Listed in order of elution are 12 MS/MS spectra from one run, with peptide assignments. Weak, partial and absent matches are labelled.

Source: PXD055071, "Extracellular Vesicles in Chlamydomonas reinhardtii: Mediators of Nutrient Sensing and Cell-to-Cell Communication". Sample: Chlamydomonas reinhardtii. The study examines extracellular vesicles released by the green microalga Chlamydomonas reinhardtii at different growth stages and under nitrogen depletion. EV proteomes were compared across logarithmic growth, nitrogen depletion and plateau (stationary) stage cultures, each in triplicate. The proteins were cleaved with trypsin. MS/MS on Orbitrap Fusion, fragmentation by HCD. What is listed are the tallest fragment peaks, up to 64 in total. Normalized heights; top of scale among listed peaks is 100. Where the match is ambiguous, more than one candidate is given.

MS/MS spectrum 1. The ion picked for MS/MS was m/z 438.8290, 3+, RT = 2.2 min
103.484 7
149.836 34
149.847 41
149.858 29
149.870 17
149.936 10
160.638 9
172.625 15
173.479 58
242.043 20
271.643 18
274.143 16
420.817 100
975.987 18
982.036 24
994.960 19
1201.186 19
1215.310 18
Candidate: no peptide assigned

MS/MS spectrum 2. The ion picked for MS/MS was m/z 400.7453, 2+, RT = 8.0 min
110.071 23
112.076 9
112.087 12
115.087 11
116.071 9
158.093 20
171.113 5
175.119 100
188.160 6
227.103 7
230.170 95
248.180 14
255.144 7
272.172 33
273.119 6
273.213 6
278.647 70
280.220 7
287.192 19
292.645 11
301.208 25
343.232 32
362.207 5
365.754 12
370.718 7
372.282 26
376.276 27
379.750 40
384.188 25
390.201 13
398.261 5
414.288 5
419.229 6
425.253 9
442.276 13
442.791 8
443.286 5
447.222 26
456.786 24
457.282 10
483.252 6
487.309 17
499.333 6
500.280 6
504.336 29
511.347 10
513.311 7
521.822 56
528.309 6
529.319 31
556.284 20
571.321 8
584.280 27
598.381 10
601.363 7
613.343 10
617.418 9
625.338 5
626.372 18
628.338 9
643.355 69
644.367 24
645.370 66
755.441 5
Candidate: none found

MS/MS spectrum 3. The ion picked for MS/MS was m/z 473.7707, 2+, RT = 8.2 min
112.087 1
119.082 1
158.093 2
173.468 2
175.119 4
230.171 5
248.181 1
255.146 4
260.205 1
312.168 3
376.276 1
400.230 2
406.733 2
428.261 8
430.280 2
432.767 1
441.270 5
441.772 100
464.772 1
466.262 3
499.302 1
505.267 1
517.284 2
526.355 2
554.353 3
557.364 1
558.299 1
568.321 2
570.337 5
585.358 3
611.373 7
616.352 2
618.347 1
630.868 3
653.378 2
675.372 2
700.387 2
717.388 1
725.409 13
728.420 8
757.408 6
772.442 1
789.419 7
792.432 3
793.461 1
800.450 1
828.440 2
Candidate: (+229.16)-M(+15.99)AGLGPR [90%]
Taxon: Chlamydomonas reinhardtii
Residues the ladder does not order: none
Ions assigned: [(441.772, "prec-CH4SO 2+"), (611.373, "b5-CH4SO"), (570.337, "y6"), (441.270, "b3-CH4SO"), (230.171, "tag ion"), (175.119, "y1"), (255.146, "y2-NH3"), (312.168, "y3-NH3"), (554.353, "b4-CH4SO"), (675.372, "b5"), (158.093, "y1-NH3"), (499.302, "y5"), (464.772, "prec-H2O 2+"), (505.267, "b3"), (618.347, "b4"), (112.087, "imm(R-NH3)")]

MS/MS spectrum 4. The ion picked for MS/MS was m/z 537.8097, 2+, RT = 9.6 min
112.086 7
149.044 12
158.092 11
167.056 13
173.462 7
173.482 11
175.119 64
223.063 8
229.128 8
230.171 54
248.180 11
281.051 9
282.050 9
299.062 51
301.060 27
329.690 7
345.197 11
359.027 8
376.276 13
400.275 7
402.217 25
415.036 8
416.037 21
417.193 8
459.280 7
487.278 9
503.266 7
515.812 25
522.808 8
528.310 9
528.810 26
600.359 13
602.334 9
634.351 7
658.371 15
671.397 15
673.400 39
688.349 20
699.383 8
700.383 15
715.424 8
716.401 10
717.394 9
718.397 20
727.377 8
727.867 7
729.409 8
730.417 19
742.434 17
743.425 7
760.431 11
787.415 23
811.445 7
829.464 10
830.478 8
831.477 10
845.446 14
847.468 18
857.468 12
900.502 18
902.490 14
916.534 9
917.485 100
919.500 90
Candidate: (+229.16)-DAALAASAR [80%]; something else [20%]
Ions assigned: [(175.119, "y1"), (230.171, "tag ion"), (528.810, "prec-H2O 2+"), (730.417, "y8"), (900.502, "b8"), (742.434, "b6"), (671.397, "b5"), (600.359, "b4"), (158.092, "y1-NH3"), (345.197, "b1"), (829.464, "b7"), (487.278, "b3"), (229.128, "y2-NH3"), (112.086, "imm(R-NH3)"), (811.445, "b7-H2O"), (459.280, "a3")]

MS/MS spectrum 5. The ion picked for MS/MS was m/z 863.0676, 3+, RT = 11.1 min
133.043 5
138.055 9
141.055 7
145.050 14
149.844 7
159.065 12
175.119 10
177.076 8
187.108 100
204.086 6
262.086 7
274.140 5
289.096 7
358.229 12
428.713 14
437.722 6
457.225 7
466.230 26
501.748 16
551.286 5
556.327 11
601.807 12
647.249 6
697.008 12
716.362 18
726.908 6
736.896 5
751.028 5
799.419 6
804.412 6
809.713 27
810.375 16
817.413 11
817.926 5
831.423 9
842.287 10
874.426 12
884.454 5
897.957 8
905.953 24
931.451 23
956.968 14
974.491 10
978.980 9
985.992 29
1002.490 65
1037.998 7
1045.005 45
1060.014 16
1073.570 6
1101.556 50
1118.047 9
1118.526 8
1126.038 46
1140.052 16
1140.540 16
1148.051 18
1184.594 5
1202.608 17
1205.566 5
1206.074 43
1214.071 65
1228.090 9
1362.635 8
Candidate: no peptide assigned

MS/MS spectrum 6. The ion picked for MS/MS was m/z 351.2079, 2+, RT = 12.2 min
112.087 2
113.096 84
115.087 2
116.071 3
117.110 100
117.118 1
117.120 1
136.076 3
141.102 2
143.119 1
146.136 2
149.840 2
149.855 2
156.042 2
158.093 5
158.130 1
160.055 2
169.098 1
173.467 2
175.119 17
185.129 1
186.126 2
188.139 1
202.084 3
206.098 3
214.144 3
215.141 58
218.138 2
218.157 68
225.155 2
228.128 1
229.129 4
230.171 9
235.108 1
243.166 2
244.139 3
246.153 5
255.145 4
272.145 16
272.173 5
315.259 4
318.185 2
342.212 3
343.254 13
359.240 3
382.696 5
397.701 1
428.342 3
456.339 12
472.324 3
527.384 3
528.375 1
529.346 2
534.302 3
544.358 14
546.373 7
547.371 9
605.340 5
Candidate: not identified

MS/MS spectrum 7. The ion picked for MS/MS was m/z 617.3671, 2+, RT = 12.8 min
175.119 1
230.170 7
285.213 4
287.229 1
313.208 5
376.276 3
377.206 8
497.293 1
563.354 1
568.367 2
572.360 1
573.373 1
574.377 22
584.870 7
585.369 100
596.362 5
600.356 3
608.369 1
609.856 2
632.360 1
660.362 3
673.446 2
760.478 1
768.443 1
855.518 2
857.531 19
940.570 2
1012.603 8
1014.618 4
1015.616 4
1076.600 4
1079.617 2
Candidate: (+229.16)-M(+15.99)PSVPTK(+229.16) [90%]
Taxon: Chlamydomonas reinhardtii
Residues the ladder does not order: P5-T6
Ions assigned: [(585.369, "prec-CH4SO 2+"), (574.377, "y3"), (857.531, "y6"), (377.206, "b1"), (230.170, "tag ion"), (596.362, "b4-CH4SO"), (376.276, "y1"), (660.362, "b4"), (673.446, "y4"), (497.293, "b3-CH4SO"), (632.360, "a4"), (608.369, "prec-H2O 2+"), (760.478, "y5")]

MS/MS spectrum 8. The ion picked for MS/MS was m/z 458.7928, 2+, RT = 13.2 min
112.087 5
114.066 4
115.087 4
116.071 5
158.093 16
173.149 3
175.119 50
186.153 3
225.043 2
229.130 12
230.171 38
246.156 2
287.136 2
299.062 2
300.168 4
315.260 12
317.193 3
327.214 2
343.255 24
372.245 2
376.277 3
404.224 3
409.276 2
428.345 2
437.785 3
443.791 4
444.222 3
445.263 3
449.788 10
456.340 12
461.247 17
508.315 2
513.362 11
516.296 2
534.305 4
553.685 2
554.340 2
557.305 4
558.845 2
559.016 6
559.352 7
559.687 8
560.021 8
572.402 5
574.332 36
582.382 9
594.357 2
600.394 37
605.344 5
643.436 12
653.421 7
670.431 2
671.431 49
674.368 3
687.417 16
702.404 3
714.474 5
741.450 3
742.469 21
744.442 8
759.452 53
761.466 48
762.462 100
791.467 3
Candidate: (+229.16)-LLGSAAR [90%]
Residues the ladder does not order: none
Ions assigned: [(175.119, "y1"), (671.431, "b5"), (230.171, "tag ion"), (600.394, "b4"), (574.332, "y6"), (343.255, "b1"), (742.469, "b6"), (461.247, "y5"), (158.093, "y1-NH3"), (229.130, "y2-NH3"), (315.260, "a1"), (456.340, "b2"), (643.436, "a5"), (513.362, "b3"), (449.788, "prec-H2O 2+"), (582.382, "b4-H2O"), (653.421, "b5-H2O"), (112.087, "imm(R-NH3)"), (572.402, "a4"), (714.474, "a6"), (557.305, "y6-NH3"), (300.168, "y3-NH3"), (444.222, "y5-NH3"), (404.224, "y4"), (317.193, "y3"), (428.345, "a2"), (246.156, "y2"), (287.136, "GSAA internal")]

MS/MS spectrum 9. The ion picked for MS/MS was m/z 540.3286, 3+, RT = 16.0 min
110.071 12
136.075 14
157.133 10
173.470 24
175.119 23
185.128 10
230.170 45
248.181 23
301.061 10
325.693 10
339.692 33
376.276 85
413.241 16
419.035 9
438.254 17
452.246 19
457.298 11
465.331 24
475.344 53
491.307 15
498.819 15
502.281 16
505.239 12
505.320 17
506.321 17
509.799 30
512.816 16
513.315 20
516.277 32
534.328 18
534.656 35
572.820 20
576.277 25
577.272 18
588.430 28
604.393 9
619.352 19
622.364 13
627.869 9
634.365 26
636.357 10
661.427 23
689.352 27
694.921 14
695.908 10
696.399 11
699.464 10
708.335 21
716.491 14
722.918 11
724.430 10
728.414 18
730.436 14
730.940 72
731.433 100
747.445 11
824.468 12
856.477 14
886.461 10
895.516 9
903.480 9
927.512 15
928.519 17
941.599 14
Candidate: (+229.16)-RYEPQQLVK(+229.16) [75%]; something else [25%]
Ions assigned: [(376.276, "y1"), (475.344, "y2"), (230.170, "tag ion"), (534.656, "prec-NH3 3+"), (339.692, "b3 2+"), (516.277, "b6 2+"), (588.430, "y3"), (572.820, "b7 2+"), (452.246, "b5 2+"), (534.328, "prec-H2O 3+"), (716.491, "y4"), (941.599, "y6"), (136.075, "imm(Y)"), (699.464, "y4-NH3"), (886.461, "b5-NH3"), (903.480, "b5")]

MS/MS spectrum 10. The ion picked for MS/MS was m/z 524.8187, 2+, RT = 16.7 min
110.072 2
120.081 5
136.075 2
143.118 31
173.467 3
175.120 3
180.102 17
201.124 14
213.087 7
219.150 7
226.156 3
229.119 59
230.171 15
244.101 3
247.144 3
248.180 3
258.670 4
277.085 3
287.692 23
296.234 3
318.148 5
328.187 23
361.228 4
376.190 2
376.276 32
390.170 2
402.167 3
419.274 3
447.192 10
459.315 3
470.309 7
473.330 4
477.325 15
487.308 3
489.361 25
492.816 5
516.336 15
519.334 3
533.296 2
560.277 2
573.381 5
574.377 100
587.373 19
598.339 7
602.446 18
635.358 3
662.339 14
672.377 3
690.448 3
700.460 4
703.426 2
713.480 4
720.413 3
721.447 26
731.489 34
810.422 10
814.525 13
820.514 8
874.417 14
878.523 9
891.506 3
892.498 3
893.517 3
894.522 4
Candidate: (+42.01)-M(+15.99)SLGLLK(+229.16) [65%]; something else [35%]
Ions assigned: [(376.276, "y1"), (489.361, "y2"), (602.446, "y3"), (230.171, "tag ion"), (447.192, "b4"), (213.087, "b2-CH4SO"), (492.816, "prec-CH4SO 2+"), (277.085, "b2"), (560.277, "b5"), (390.170, "b3")]

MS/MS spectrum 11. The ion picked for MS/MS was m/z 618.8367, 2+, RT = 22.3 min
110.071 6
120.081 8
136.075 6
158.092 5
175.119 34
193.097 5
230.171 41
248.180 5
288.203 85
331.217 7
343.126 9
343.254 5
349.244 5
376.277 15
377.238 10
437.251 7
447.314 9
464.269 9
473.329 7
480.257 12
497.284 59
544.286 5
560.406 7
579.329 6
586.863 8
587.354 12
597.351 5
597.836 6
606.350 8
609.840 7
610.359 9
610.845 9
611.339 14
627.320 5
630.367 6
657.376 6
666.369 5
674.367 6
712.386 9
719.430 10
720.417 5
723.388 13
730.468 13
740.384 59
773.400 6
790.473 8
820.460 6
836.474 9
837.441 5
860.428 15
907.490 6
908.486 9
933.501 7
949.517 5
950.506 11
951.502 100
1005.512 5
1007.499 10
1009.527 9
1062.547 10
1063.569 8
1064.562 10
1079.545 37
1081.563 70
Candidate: (+229.16)-FSFEPPAGR [80%]; something else [20%]
Ions assigned: [(497.284, "y5"), (740.384, "b4"), (230.171, "tag ion"), (175.119, "y1"), (860.428, "y8"), (611.339, "b3"), (480.257, "y5-NH3"), (377.238, "b1"), (1062.547, "b8"), (712.386, "a4"), (464.269, "b2"), (120.081, "imm(F)"), (773.400, "y7"), (349.244, "a1"), (158.092, "y1-NH3"), (837.441, "b5")]

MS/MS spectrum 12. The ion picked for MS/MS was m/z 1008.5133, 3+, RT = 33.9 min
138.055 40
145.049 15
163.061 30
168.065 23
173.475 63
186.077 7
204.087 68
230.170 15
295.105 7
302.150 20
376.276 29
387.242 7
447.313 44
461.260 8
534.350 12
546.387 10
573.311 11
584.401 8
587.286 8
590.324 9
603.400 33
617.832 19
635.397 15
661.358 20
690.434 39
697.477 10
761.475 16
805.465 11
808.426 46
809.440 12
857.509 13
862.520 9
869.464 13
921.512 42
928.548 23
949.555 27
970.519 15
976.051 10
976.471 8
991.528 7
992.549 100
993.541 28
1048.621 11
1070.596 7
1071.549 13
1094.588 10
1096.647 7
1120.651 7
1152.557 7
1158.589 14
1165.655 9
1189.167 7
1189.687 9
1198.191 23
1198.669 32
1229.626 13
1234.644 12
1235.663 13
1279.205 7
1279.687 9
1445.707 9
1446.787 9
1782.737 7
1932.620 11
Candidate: (+229.16)-AM(+15.99)AAAFLAPFGLGDTDASTTSM(+15.99)TGTK(+229.16) [99%]
Taxon: Chlamydomonas reinhardtii
Residues the ladder does not order: A1-A4, P9-D14, T15-D16, S21-M22, G24-T25
Ions assigned: [(992.549, "b8"), (808.426, "b6"), (921.512, "b7"), (376.276, "y1"), (928.548, "b8-CH4SO"), (661.358, "b5"), (302.150, "PFG internal"), (970.519, "y7"), (635.397, "y4"), (230.170, "tag ion"), (1158.589, "y9"), (1071.549, "y8"), (1229.626, "y10"), (857.509, "b7-CH4SO"), (869.464, "y6"), (534.350, "y3"), (805.465, "y6-CH4SO"), (1094.588, "y9-CH4SO"), (1445.707, "y12"), (590.324, "b4"), (587.286, "PFGLGD internal")]